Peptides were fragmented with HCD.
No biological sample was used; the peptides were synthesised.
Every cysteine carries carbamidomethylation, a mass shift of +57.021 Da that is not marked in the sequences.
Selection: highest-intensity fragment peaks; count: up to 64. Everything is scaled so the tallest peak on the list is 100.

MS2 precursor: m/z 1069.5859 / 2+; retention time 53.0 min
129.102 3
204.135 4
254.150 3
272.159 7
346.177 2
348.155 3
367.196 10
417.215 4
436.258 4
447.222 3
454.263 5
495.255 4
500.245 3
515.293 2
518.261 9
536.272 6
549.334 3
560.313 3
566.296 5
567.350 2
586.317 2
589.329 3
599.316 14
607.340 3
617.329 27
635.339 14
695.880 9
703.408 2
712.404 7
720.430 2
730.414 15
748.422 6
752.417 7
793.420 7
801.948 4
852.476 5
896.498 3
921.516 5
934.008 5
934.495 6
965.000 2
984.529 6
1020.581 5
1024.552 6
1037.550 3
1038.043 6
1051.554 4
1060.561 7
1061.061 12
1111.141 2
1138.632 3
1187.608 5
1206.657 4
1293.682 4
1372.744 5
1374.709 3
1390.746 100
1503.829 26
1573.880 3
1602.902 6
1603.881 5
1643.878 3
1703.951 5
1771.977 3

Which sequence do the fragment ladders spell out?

The precursor's neutral mass is 2137.157 Da, given m/z 1069.5859 and charge 2+.

y ions in order from the C-terminus, measured from water plus a proton (19.018):
y2 204.135: +185.117 = possibly G + K
y3 367.196: +163.061 = Y
y4 495.255: +128.059 = Q
y5 566.296: +71.041 = A
y7 793.420: +227.124 = possibly A + R, or L/I + N, or Q + V
y8 921.516: +128.096 = K
y9 1020.581: +99.065 = V
y10 1206.657: +186.076 = W
y11 1293.682: +87.025 = S
y12 1390.746: +97.064 = P
y13 1503.829: +113.083 = L/I
y14 1602.902: +99.073 = V
y15 1703.951: +101.049 = T
Remaining mass between the last y ion and MH+: 434.21 = a gap of unknown composition

The b ions, taken from the N-terminus, build up from a proton (1.007):
b(n) 272.159: +271.152 = a gap of unknown composition
b(n) 536.272: +264.113 = possibly T + Y
b(n) 635.339: +99.067 = V
b(n) 748.422: +113.083 = L/I
b(n) 1771.977: +1023.555 = a gap of unknown composition
Final b -> MH+ less water: 348.18 = a gap of unknown composition

Given the precursor mass, the b ion at 272.159 and the y ion at 1703.951 break bonds that are 163.06 apart: Y

The steps fix [271.152 Da]YTVLPSWVK[227.124 Da]AQY[185.117 Da], where a mass stands for residues that they leave open. Leu and Ile weigh the same, so both are written L.

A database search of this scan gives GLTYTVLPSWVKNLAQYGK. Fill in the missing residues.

The gap of 271.152 is GLT, calculated 271.153.
The gap of 227.124 is NL, calculated 227.127.
The gap of 185.117 is GK, calculated 185.116.
Calculated mass 2137.157 Da; observed 2137.157 Da.

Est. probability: 99%
Identified fragments:
* 204.135 = y2
* 367.196 = y3
* 495.255 = y4
* 566.296 = y5
* 793.420 = y7
* 921.516 = y8
* 1020.581 = y9
* 1206.657 = y10
* 1293.682 = y11
* 1390.746 = y12
* 695.880 = y12^2
* 1503.829 = y13
* 752.417 = y13^2
* 1602.902 = y14
* 801.948 = y14^2
* 1703.951 = y15
* 852.476 = y15^2
* 934.008 = y16^2
* 984.529 = y17^2
* 272.159 = b3
* 536.272 = b5
* 635.339 = b6
* 748.422 = b7
* 1771.977 = b16
* 129.102 = y1-H2O
* 1372.744 = y12-H2O
* 254.150 = b3-H2O
* 417.215 = b4-H2O
* 518.261 = b5-H2O
* 617.329 = b6-H2O
* 607.340 = a6
* 720.430 = a7
* 1060.561 = prec-H2O^2
* 1061.061 = prec-NH3^2